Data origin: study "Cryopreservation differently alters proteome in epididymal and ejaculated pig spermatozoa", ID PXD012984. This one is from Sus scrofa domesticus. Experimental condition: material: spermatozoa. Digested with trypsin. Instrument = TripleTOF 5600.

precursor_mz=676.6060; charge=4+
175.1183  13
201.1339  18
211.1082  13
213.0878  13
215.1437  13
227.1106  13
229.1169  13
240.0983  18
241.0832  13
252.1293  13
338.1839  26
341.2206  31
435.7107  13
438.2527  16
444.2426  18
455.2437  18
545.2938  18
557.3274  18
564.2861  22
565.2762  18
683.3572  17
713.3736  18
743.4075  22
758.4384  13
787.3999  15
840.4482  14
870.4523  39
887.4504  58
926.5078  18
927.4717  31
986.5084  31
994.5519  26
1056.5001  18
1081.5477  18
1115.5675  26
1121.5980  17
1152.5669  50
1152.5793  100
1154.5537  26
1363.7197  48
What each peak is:
b_8: 887.4504
y_9: 1152.5669
b_9: 986.5084
y_2: 338.1839
y_4: 564.2861
b_4: 444.2426
b_5: 557.3274
y_19-H2O 2+: 1121.5980
y_1: 175.1183
b_8-NH3 2+: 435.7107
Peptide candidates: {"KISDIDSQVQQVPLPESFKPEYR": "90%"}
Monoisotopic mass: 2702.3915 Da | Precursor mass error: +1.2 ppm | Backbone bonds with an ion: 8 of 22 | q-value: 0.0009 | Order not shown by the fragments: K1-D4, D6-Q8, Q10-L14, P15-K19, P20-E21